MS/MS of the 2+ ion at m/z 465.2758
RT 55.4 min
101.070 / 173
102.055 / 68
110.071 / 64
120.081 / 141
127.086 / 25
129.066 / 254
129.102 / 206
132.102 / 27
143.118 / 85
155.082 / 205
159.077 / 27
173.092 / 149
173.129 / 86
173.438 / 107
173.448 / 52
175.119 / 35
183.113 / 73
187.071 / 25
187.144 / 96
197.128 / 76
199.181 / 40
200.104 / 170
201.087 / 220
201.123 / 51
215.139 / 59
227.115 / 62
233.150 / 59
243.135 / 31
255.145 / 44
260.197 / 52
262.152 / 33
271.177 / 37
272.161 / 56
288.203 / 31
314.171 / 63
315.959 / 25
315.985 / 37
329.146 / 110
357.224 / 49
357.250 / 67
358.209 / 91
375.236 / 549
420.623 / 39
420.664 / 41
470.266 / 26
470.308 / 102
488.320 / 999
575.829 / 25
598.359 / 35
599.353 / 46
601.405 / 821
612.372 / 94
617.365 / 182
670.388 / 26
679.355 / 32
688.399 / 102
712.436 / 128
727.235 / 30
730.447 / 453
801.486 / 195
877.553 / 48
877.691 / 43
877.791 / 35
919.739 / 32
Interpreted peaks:
mz,ion
101.070,a(2)
102.055,immonium E
129.066,b(2)
132.102,y(1)
173.092,internal AE-CO
173.129,internal IS-CO
183.113,internal IS-H2O
200.104,b(3)
201.087,internal AE
201.123,internal IS
215.139,internal EI-CO
243.135,internal EI
271.177,y(2)-NH3
288.203,y(2)
314.171,internal AEI
329.146,b(4)
357.224,y(3)-H2O
358.209,y(3)-NH3
375.236,y(3)
470.308,y(4)-H2O
488.320,y(4)
601.405,y(5)
712.436,y(6)-H2O
730.447,y(6)
801.486,y(7)
Proposed sequence: GAAEIISRI
Confidence in the match: firm
Precursor mass error: +3.1 ppm | Species: Homo sapiens | Neutral mass: 928.537 Da | Residues the ladder does not order: G1-A2

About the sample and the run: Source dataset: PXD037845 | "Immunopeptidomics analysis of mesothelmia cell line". Taxonomy: Homo sapiens. Was there a digestion step? No, the peptides were measured without protease treatment. Run on Orbitrap Fusion.